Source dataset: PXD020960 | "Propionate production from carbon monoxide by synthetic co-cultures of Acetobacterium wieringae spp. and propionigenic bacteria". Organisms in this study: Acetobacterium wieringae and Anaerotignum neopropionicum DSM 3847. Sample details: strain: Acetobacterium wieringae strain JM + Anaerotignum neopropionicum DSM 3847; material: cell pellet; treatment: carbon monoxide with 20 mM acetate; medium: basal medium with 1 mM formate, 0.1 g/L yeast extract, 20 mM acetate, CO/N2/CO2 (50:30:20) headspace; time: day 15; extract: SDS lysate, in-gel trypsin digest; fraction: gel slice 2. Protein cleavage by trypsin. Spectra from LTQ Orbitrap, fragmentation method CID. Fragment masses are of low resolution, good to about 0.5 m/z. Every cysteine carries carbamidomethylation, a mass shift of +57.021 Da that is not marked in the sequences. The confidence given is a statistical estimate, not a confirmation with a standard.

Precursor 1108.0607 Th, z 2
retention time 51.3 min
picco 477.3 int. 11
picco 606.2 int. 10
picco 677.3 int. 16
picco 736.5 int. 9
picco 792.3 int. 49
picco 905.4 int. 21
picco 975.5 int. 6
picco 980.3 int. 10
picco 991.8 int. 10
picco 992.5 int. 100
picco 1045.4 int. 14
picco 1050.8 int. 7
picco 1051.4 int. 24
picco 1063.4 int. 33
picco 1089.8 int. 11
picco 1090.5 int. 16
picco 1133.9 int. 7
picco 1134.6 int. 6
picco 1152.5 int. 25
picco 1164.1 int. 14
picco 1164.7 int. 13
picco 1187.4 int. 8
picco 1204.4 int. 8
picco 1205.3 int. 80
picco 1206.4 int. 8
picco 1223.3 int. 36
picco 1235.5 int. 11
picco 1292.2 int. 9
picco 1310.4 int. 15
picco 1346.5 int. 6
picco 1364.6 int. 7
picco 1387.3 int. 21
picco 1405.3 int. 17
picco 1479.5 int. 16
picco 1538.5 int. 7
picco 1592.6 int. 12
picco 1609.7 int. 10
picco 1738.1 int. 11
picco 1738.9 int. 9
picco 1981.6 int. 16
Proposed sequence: DAPIILLDEATASLDAENESK
Reliability: 0.99
PTMs: none; Chemical formula: C94H155N23O38; Monoisotopic mass: 2214.0903 Da; Precursor mass error: +7.4 ppm; Explained intensity: 68%; Protein's organism: Anaerotignum neopropionicum; Observed mass: 2214.107 Da; Stretches of unproven order: A2-L6, N18-E19, S20-K21
Marked peaks: 477.3 y4+; 606.2 y5+; 677.3 y6+; 736.5 b7+; 792.3 y7+; 905.4 y8+; 975.5 y9-NH3+; 980.3 b9+; 992.5 y9+; 1045.4 y10-H2O+; 1050.8 y20++; 1051.4 b10+; 1063.4 y10+; 1134.6 b11-H2O+; 1152.5 b11+; 1223.3 b12+; 1235.5 y12+; 1310.4 b13+; 1346.5 y13-H2O+; 1364.6 y13+; 1479.5 y14+; 1538.5 b15+; 1592.6 y15+; 1609.7 b16+; 1738.9 b17+; 1981.6 b19+